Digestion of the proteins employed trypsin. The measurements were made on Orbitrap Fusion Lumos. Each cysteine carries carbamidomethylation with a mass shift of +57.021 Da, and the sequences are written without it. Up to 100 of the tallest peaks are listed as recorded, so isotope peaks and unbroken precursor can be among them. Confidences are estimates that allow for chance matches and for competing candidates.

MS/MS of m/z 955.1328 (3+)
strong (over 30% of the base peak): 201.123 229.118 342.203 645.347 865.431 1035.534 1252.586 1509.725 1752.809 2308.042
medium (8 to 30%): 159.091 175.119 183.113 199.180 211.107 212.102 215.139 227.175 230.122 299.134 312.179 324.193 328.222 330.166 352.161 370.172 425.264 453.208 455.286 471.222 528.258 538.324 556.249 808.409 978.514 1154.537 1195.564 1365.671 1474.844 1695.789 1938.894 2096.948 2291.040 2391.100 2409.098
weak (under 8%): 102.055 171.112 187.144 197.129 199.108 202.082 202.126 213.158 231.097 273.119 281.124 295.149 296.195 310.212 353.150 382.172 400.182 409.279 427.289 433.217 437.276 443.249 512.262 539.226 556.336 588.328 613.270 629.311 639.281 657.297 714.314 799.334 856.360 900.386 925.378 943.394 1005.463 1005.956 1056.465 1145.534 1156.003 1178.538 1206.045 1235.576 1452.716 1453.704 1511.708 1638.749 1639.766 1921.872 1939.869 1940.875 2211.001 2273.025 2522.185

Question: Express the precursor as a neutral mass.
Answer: M = (m/z − 1.00728) × 3 = 2862.377 Da.

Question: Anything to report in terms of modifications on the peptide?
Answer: No modification to report.

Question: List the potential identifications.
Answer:
- EVIITPNSAWGGEGSLGCGIGYGYLHR, probability 0.99

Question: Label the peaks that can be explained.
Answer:
b2: 229.118
y7: 865.431
a2: 201.123
y11: 1252.586
y17: 1752.809
b3: 342.203
y22: 2308.042
y9: 1035.534
y14: 1509.725
y5: 645.347
y16: 1695.789
y1: 175.119
y12: 1365.671
y22^2+: 1154.537
y18: 1938.894
internal PNS: 299.134
internal PNSA: 370.172
y23-18: 2391.100
internal PN: 212.102
internal IT: 215.139
b2-18: 211.107
y2: 312.179
y23: 2409.098
b3-18: 324.193
internal II-28: 199.180
y6: 808.409
y3: 425.264
y22-17: 2291.040
y10: 1195.564
internal IIT: 328.222
y8: 978.514
internal II: 227.175
y20: 2096.948
b5-18: 538.324
b4: 455.286
W immonium: 159.091
internal PNSAW: 556.249
b2 iso1: 230.122
internal PNS-18: 281.124
y21: 2211.001
y13: 1452.716
y18-17: 1921.872
y4: 588.328
a2 iso1: 202.126
internal IIT-18: 310.212
internal TPNS: 400.182
y22-18^2+: 1145.534
y19^2+: 1005.463
b5: 556.336
internal NS: 202.082
y24: 2522.185
internal TP: 199.108
internal PNSAWG: 613.270
a4: 427.289
internal NSA: 273.119
internal IT-28: 187.144
internal VI: 213.158
y2-17: 295.149
a1: 102.055
internal IT-18: 197.129
y10-17: 1178.538
y7^2+: 433.217
b4-18: 437.276
internal LG: 171.112

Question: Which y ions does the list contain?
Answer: y1, y2, y3, y4, y5, y6, y7, y8, y9, y10, y11, y12, y13, y14, y16, y17, y18, y19, y20, y21, y22, y23 and y24.

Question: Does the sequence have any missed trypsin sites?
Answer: Missed cleavages: none.

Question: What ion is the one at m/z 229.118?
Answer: The peak at m/z 229.118 comes from b2, that is, the first 2 residues (EV), charge 1+.

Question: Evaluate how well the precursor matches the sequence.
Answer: By calculation the m/z is 955.1326, which means an error of +0.2 ppm.